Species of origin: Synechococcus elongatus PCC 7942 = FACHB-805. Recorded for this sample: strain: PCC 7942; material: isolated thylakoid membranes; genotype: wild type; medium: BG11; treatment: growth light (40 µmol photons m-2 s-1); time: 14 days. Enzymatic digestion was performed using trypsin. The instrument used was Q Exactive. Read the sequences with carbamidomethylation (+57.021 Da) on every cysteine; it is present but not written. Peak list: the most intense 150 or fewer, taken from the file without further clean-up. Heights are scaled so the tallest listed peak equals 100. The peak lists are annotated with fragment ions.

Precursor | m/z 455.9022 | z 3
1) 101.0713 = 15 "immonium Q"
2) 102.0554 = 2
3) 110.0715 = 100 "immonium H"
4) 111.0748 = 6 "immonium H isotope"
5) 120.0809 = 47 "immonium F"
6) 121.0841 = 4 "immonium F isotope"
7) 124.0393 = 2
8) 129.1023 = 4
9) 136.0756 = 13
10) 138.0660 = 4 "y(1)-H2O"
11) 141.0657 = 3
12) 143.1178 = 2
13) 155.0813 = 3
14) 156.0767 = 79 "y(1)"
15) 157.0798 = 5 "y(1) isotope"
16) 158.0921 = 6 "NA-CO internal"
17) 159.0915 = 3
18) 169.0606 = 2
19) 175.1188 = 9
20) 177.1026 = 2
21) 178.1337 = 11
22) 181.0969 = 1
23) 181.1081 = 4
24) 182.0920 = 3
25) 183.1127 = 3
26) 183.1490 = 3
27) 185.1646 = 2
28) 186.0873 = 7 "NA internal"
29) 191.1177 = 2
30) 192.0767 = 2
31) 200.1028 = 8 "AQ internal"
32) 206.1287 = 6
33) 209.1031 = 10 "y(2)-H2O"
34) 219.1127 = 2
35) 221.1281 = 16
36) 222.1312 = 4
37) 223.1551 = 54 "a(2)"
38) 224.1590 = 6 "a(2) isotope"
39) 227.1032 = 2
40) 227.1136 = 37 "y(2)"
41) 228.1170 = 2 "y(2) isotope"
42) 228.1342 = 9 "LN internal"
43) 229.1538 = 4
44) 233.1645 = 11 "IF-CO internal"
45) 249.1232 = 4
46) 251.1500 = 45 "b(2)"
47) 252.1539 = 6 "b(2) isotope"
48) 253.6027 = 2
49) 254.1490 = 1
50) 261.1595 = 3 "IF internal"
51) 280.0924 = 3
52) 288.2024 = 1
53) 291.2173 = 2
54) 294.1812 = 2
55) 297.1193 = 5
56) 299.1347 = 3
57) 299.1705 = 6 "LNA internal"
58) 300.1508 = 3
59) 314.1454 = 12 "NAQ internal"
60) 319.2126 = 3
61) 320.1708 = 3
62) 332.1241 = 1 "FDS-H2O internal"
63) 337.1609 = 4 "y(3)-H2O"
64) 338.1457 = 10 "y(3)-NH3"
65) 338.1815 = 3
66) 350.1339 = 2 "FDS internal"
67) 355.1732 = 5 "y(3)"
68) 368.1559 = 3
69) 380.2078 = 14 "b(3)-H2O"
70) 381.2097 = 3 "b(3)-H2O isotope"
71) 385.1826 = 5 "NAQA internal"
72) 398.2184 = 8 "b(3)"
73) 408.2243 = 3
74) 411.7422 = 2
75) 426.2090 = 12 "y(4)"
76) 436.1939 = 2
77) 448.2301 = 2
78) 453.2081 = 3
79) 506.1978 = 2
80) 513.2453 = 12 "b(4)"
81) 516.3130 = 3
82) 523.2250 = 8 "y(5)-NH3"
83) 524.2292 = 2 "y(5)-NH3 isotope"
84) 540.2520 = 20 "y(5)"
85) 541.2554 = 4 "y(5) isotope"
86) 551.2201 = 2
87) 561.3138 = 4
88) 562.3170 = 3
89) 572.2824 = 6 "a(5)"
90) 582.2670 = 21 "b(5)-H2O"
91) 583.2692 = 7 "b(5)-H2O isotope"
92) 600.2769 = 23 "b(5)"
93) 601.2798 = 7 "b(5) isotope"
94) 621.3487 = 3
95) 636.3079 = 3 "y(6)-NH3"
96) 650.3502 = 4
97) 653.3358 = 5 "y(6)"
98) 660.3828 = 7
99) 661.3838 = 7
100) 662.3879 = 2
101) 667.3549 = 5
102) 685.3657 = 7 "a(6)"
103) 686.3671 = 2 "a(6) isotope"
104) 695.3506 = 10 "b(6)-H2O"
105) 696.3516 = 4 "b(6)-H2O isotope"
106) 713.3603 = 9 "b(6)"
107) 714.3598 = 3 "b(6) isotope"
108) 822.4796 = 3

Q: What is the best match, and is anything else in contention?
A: HIFDSLLNAQAH 99%

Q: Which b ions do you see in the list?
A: b2, b3, b4, b5 and b6.

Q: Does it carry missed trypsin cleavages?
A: Zero.

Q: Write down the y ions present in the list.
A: y1, y2, y3, y4, y5 and y6.

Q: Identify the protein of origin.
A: thioredoxin-dependent peroxiredoxin (Synpcc7942_1942, Q31LU7), residues 128 to 139.